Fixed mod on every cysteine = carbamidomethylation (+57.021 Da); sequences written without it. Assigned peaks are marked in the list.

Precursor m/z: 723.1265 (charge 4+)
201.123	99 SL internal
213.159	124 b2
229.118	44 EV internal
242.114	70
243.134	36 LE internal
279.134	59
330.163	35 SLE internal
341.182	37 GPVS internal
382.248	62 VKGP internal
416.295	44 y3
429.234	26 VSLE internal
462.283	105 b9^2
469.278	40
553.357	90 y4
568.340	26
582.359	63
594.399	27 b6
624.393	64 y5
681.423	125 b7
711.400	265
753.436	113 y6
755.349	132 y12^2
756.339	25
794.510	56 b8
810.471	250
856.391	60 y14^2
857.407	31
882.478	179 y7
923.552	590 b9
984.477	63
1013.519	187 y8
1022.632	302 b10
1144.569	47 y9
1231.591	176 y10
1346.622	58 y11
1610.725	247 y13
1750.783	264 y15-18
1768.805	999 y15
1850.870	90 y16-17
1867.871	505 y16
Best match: IVKGPVSLEVVGTTYDSMMEEAHRLK
Confidence: 99%
PTMs: none
Elemental formula: C126H209N33O40S2
Calculated monoisotopic mass: 2888.4776 Da
Precursor error: -0.2 ppm
Share of listed intensity explained: 85%
Source protein: Probable transaldolase (tal, A0A060HKM8)
Location: 49-74
Precursor neutral mass: 2888.477 Da
Order not shown by the fragments: I1-V2, K3-V6, R24-K26

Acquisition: Species: Nitrososphaera viennensis EN76. Proteolytic enzyme: trypsin. Source instrument: Q Exactive Plus. Fragment peaks have been charge-reduced to 1+ wherever their charge could be determined.